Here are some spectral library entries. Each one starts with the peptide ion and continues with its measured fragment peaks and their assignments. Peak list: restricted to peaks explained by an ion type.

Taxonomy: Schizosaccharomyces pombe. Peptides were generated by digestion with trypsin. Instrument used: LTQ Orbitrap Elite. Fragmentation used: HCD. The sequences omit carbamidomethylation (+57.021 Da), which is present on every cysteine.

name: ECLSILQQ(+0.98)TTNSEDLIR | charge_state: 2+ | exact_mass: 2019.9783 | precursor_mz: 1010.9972
                M/Z  Relative intensity                 Ion
-----------------------------------------------------------
           1846.846                   6                 b16
           1731.886                   6                 y15
           1618.823                  31                 y14
           1531.799                  25                 y13
           1418.712                 100                 y12
           1401.666                   6             y12-NH3
           1400.704                   4             y12-H2O
           1305.626                  73                 y11
           1288.608                  11             y11-NH3
           1287.611                   6             y11-H2O
           1177.569                  60                 y10
           1160.540                   4             y10-NH3
           1056.504                   4              b9-H2O
           1048.526                  48                  y9
           1001.991                  15     precursor-H2O++
            973.460                   9                  b8
            955.459                   6              b8-H2O
            947.481                  21                  y8
            866.464                   5               y15++
            846.429                  12                  y7
            844.428                   5                  b7
            732.388                  14                  y6
            716.365                   9                  b6
            698.355                  11              b6-H2O
            688.369                   4                  a6
            653.329                   3               y11++
            645.358                   3                  y5
            603.283                  14                  b5
            585.269                  38              b5-H2O
            575.286                   9                  a5
            516.317                   4                  y4
            490.197                  15                  b4
            472.186                  37              b4-H2O
            403.164                  18                  b3
            401.288                   6                  y3
            385.154                  10              b3-H2O
            290.080                  23                  b2
            288.205                   6                  y2
            274.122                   2             int(CL)
            272.072                   6              b2-H2O
            175.119                  17                  y1
Reliability: firm, 99%

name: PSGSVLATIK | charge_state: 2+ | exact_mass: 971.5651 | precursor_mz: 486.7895
                M/Z  Relative intensity                 Ion
-----------------------------------------------------------
            875.519                 100                  y9
            857.504                   6              y9-H2O
            788.487                  52                  y8
            770.474                   2              y8-H2O
            731.469                   9                  y7
            713.380                   4                  b8
            695.371                   8              b8-H2O
            644.433                   7                  y6
            612.334                   3                  b7
            545.367                  13                  y5
            541.298                   4                  b6
            477.784                  18     precursor-H2O++
            432.285                   7                  y4
            428.214                   4                  b5
            410.204                   2              b5-H2O
            361.243                   6                  y3
            329.145                   6                  b4
            311.133                   2              b4-H2O
            260.198                   6                  y2
            242.112                   4                  b3
            224.102                   5              b3-H2O
            185.092                  32                  b2
            157.097                  21                  a2
            147.112                  12                  y1
            130.085                   3              y1-NH3
            129.102                   7              y1-H2O
Reliability: firm, 99%

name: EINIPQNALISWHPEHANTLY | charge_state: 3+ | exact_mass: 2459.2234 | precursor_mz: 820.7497
                M/Z  Relative intensity                 Ion
-----------------------------------------------------------
           1467.692                   3                 y12
           1354.609                   6                 y11
           1109.553                   4               y19++
           1101.055                   5           y19-NH3++
           1083.541                   2               b19++
           1081.502                   2                  y9
           1052.535                   5               y18++
            995.992                 100               y17++
            987.485                   5           y17-NH3++
            986.993                   4           y17-H2O++
            947.461                   3               y16++
            944.456                   7                  y8
            883.439                   5               y15++
            470.259                   9                  b4
            452.254                   3              b4-H2O
            442.264                  10                  a4
            411.201                   3           int(PQNA)
            357.177                  40                  b3
            339.166                  25              b3-H2O
            243.133                   8                  b2
            226.119                   2             int(PQ)
            225.126                   5              b2-H2O
            215.139                  16                  a2
            159.093                   3              imm. W
Reliability: firm, 99%